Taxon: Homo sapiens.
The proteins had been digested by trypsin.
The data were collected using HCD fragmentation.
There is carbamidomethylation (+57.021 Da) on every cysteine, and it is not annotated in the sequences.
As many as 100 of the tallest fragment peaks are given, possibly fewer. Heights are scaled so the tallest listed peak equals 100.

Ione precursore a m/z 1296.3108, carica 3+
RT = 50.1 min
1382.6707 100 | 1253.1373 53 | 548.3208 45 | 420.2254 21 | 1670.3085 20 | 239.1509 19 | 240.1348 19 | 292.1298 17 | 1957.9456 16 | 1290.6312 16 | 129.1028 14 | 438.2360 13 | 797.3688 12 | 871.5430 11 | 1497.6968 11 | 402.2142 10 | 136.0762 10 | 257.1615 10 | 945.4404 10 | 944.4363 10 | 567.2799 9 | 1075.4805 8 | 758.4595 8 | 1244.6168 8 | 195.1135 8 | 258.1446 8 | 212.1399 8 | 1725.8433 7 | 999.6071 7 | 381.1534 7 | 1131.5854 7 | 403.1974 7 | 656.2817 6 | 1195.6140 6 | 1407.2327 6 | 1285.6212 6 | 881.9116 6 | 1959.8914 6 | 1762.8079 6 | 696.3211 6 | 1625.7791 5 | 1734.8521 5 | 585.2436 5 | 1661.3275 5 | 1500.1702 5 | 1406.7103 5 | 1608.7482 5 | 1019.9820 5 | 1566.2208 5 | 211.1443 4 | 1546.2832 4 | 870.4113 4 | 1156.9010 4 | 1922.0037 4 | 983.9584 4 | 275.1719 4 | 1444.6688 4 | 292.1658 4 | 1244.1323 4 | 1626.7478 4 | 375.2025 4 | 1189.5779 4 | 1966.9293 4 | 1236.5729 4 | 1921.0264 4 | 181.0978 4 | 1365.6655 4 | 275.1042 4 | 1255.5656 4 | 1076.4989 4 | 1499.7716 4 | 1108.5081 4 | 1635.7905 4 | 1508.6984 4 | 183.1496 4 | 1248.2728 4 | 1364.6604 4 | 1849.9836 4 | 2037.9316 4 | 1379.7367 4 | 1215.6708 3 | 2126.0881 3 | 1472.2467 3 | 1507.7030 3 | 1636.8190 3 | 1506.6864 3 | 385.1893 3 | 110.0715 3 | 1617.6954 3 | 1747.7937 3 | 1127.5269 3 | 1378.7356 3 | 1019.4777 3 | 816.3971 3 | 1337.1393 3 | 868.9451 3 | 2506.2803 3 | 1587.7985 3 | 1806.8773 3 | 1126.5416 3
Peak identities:
- 275.1719: y(2)+ +QK
- 438.2360: y(3)+ +Y
- 567.2799: y(4)+ +E
- 696.3211: y(5)+ +E
- 797.3688: y(6)+ +T
- 944.4363: y(7)+ +F
- 1075.4805: y(8)+ +M
- 1285.6212: y(10)+ +PL
- 1382.6707: y(11)+ +P
- 1497.6968: y(12)+ +D
- 1762.8079: y(14)+ +HQ
- 881.9116: y(14)++
- 1966.9293: y(16)+ +GF
- 983.9584: y(16)++
- 2037.9316: y(17)+ +A
- 1019.4777: y(17)++
- 1126.5416: y(19)++ +TI
- 1444.6688: y(25)++
- 1508.6984: y(26)++ +Q
- 1670.3085: y(29)++ +PII
- 292.1658: b(2)+ +KY
- 420.2254: b(3)+ +Q
- 548.3208: b(4)+ +K
- 758.4595: b(6)+ +PI
- 871.5430: b(7)+ +I
- 999.6071: b(8)+ +Q
- 1215.6708: b(10)+ +SE
- 1378.7356: b(11)+ +Y
- 868.9451: b(15)++
- 1849.9836: b(16)+ +I
- 1921.0264: b(17)+ +A
- 1131.5854: b(20)++ +GFH
- 1195.6140: b(21)++ +Q
- 1253.1373: b(22)++ +D
- 1406.7103: b(25)++ +PPL
- 1472.2467: b(26)++ +M
- 1806.8773: b(31)++
- 129.1028: y(1)-H2O+
- 257.1615: y(2)-H2O+
- 258.1446: y(2)-NH3+
- 1364.6604: y(11)-H2O+
- 1608.7482: y(13)-NH3+
- 1500.1702: y(26)-NH3++
- 1725.8433: y(30)-NH3++
- 402.2142: b(3)-H2O+
- 403.1974: b(3)-NH3+
- 1244.1323: b(22)-H2O++
- 1244.6168: b(22)-NH3++
- 1587.7985: b(28)-NH3++
- 1290.6312: p-NH3+++
- 183.1496: internal PI-CO
- 195.1135: internal PP
- 211.1443: internal PI
- 292.1298: internal YQ
- 381.1534: internal HQD
- 110.0715: immonium H
- 136.0762: immonium Y
- 945.4404: y(7)+ isotope
- 1019.9820: y(17)++ isotope
- 1365.6655: y(11)-H2O+ isotope
- 1379.7367: b(11)+ isotope
Interpretation: KYQKPIIQSEYGAETIAGFHQDPPLMFTEEYQK
Estimated probability: 0.99
Monoisotopic mass: 3885.8924 Da
Mass error: +4.7 ppm
Intensity explained: 75%
Source protein: Beta-glucuronidase (GUSB, P08236)
Order not fixed by the main ion series: K1-Y2, P5-I6, S9-E10, G12-E14, G18-F19, P24-L25, Q32-K33